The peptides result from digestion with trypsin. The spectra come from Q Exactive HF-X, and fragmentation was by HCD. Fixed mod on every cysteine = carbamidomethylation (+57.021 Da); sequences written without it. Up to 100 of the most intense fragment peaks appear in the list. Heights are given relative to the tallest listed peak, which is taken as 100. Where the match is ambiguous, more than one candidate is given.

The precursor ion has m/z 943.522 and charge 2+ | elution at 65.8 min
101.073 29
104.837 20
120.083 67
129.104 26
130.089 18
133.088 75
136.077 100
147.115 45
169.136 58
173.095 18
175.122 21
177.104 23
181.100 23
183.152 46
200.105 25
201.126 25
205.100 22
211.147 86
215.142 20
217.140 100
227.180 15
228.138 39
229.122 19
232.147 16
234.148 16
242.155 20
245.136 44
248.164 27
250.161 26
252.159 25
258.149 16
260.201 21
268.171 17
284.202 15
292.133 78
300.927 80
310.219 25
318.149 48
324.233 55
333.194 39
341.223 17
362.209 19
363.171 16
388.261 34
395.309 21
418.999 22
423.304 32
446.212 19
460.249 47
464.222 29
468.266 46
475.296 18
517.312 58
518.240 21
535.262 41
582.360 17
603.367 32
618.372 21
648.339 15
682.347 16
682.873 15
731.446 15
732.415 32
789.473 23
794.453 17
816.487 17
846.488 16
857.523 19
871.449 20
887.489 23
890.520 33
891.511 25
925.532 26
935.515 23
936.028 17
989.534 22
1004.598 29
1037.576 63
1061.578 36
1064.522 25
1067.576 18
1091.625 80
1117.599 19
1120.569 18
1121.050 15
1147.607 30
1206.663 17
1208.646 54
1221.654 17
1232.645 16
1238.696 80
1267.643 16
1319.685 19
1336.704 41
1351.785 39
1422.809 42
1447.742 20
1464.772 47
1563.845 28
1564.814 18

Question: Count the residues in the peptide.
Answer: It contains 16 residues.

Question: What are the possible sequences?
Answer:
#1 ATYQALFSFNLLELQK (almost certain)

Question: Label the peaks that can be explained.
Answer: imm(Q) 101.073; imm(F) 120.083; y1-H2O+ 129.104; y1-NH3+ 130.089; imm(Y) 136.077; y1+ 147.115; b2+ 173.095; y2-NH3+ 258.149; b3-H2O+ 318.149; int. NLL 341.223; int. YQA 363.171; y3+ 388.261; b4-H2O+ 446.212; b4+ 464.222; b5+ 535.262; b6+ 648.339; y7+ 857.523; y8+ 1004.598; y9+ 1091.625; y10+ 1238.696; y11+ 1351.785; y12+ 1422.809
Probable second peptide in the scan: LPIVQQFTNDITAITGR [z=2] - y1+ 175.122; b2+ 211.147; b3+ 324.233; y3+ 333.194; b4+ 423.304; y10+ 1061.578; y11+ 1208.646; y12+ 1336.704; y13+ 1464.772; y14+ 1563.845